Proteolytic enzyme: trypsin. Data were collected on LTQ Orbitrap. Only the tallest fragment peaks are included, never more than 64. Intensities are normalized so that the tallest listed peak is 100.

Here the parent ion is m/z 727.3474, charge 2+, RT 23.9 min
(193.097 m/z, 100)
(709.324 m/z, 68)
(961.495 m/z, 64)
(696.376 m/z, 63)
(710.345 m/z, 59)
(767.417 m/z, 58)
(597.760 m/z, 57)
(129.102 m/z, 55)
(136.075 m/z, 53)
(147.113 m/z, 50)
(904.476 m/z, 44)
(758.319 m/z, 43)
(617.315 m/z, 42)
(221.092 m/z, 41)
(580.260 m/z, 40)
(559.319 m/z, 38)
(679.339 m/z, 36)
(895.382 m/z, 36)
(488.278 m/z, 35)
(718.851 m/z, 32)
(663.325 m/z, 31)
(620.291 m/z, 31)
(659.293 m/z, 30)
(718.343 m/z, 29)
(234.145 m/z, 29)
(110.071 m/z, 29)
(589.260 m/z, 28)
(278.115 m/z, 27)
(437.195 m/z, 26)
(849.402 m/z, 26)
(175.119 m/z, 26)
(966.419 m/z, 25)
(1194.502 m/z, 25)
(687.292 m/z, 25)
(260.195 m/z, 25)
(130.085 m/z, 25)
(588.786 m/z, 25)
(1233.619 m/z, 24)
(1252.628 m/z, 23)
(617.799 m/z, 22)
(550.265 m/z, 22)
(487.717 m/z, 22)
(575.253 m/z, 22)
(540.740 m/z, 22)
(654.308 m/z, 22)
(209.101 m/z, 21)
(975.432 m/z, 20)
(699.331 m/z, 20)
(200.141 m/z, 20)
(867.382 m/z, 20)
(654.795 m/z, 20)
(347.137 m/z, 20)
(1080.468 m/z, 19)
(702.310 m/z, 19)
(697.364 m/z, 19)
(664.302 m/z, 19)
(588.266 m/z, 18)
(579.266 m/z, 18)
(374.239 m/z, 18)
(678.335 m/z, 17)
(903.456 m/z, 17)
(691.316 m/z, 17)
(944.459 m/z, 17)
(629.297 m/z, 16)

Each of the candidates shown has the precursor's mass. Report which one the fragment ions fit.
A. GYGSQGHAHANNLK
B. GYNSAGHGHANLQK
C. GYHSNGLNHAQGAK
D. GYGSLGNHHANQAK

A, GYGSQGHAHANNLK. Counting the matched b and y ions gives 23 for A, 9 for B, 5 for C and 7 for D.

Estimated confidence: confident
Matched peaks: 193.097 is a2; 961.495 is y9; 696.376 is y6; 767.417 is y7; 597.760 is b12²⁺; 129.102 is y1-H2O; 136.075 is imm. Y; 147.113 is y1; 904.476 is y8; 758.319 is b8; 617.315 is y12²⁺; 221.092 is b2; 559.319 is y5; 679.339 is y6-NH3; 895.382 is b9; 488.278 is y4; 718.851 is parent-NH3²⁺; 659.293 is a7; 718.343 is parent-H2O²⁺; 110.071 is imm. H; 278.115 is b3; 966.419 is b10; 1194.502 is b12; 687.292 is b7; 260.195 is y2; 130.085 is y1-NH3; 588.786 is y11²⁺; 1233.619 is y12; 540.740 is b11²⁺; 654.308 is b13²⁺; 867.382 is a9; 347.137 is b4-H2O; 1080.468 is b11; 374.239 is y3; 944.459 is y9-NH3